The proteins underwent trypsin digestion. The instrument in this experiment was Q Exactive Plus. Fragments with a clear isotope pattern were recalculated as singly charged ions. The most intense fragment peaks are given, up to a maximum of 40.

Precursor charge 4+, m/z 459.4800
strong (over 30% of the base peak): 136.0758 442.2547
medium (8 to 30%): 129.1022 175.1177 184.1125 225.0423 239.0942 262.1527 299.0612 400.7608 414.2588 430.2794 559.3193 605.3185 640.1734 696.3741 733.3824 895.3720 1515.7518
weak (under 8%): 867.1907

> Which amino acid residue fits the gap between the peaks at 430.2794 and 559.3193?
Here the gap is 129.0399, a match for glutamate (E) with its residue mass of 129.0426.

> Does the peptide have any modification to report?
None.

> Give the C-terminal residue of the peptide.
Arginine (R)

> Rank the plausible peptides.
RWVYQQYDHEVGVR (0.99)

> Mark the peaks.
175.1177: y1; 430.2794: y4; 559.3193: y5; 696.3741: y6; 442.2547: b3; 605.3185: b4; 733.3824: b5; 414.2588: a3; 136.0758: Imm-Y

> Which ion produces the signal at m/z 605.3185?
You are looking at b4 at m/z 605.3185, which corresponds to the first 4 residues (RWVY), charge 1+.